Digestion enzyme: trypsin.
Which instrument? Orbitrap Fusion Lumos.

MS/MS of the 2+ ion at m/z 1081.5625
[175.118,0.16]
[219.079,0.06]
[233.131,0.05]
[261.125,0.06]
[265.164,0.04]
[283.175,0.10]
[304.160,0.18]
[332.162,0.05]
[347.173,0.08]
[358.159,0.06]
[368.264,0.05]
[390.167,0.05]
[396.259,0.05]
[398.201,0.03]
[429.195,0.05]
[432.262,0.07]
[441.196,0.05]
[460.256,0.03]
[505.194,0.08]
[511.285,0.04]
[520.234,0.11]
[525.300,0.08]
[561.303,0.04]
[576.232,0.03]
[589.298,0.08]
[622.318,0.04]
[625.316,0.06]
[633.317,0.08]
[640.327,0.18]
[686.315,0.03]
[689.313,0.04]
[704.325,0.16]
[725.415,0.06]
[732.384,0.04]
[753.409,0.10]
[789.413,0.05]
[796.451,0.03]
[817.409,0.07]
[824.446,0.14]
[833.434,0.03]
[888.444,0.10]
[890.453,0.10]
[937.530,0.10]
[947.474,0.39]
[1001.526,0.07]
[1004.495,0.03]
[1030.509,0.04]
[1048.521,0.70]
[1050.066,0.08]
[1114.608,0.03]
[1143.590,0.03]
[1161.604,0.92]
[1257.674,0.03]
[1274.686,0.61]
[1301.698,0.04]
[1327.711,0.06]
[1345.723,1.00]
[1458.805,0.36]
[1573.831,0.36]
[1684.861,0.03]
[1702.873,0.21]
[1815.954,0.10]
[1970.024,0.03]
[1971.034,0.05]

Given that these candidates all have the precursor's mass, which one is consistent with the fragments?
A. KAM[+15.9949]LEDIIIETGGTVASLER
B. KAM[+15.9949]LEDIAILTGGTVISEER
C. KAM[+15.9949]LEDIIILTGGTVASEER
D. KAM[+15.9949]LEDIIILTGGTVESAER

Best fit: B
Count the b and y ions that match: 12 for A, 24 for B, 13 for C and 12 for D.

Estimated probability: 99%
Fragment annotation: 175.118 [y1], 304.160 [y2], 520.234 [y4], 633.317 [y5], 732.384 [y6], 833.434 [y7], 890.453 [y8], 947.474 [y9], 1048.521 [y10], 1161.604 [y11], 1274.686 [y12], 1345.723 [y13], 1458.805 [y14], 1573.831 [y15], 1702.873 [y16], 1815.954 [y17], 347.173 [b3], 460.256 [b4], 589.298 [b5], 704.325 [b6], 817.409 [b7], 888.444 [b8], 1001.526 [b9], 1114.608 [b10], 1030.509 [y10-H2O], 1143.590 [y11-H2O], 1327.711 [y13-H2O], 1684.861 [y16-H2O], 1970.024 [y19-CH4SO], 283.175 [b3-CH4SO], 396.259 [b4-CH4SO], 525.300 [b5-CH4SO], 640.327 [b6-CH4SO], 686.315 [b6-H2O], 753.409 [b7-CH4SO], 824.446 [b8-CH4SO], 937.530 [b9-CH4SO], 432.262 [a4], 561.303 [a5], 789.413 [a7], 219.079 [internal AM[+15.9949]], 233.131 [internal M[+15.9949]L-CO], 261.125 [internal M[+15.9949]L], 332.162 [internal AM[+15.9949]L], 358.159 [internal LED], 390.167 [internal M[+15.9949]LE], 429.195 [internal EDIA], 505.194 [internal M[+15.9949]LED], 1971.034 [y19-CH4SO isotope]